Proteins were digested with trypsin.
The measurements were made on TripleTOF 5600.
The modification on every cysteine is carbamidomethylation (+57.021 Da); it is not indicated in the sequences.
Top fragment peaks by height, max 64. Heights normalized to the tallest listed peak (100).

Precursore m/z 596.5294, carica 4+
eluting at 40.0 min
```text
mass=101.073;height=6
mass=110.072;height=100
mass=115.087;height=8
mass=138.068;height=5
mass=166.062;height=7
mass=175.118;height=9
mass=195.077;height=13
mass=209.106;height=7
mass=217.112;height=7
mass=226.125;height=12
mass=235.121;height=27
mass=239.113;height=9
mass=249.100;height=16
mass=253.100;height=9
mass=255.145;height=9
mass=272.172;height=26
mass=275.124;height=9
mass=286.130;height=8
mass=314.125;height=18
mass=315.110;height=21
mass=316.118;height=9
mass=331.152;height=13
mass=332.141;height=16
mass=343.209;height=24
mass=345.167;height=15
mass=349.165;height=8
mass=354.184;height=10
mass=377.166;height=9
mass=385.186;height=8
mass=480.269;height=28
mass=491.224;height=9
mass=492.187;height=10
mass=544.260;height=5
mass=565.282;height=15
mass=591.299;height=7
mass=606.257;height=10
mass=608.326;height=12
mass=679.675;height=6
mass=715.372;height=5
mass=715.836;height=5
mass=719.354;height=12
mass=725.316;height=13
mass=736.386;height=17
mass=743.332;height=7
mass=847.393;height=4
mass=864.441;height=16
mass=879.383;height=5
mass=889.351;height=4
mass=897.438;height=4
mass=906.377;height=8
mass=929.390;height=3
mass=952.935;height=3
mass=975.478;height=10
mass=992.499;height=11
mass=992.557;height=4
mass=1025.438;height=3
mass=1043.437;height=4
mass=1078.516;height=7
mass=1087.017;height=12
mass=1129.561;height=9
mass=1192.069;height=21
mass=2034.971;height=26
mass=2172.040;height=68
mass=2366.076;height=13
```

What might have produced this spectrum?
NPHPQQHDYHHQQQQHAPR
Assignment confidence: 99%
Could also be: nothing close

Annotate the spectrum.
y1+ +R 175.12, y2+ +P 272.17, y3+ +A 343.21, y4+ +H 480.27, y5+ +Q 608.33, y6+ +Q 736.39, y7+ +Q 864.44, y8+ +Q 992.50, y9+ +H 1129.56, y9++ 565.28, y16+ 2034.97, y17+ +H 2172.04, b3+ +NPH 349.17, y2-NH3+ 255.15, y5-NH3+ 591.30, y6-NH3+ 719.35, y8-NH3+ 975.48, b2-NH3+ 195.08, b3-H2O+ 331.15, b3-NH3+ 332.14, b14-H2O++ 879.38, internal PH 235.12, internal HH 275.12, internal QQQ 385.19, Imm-H 110.07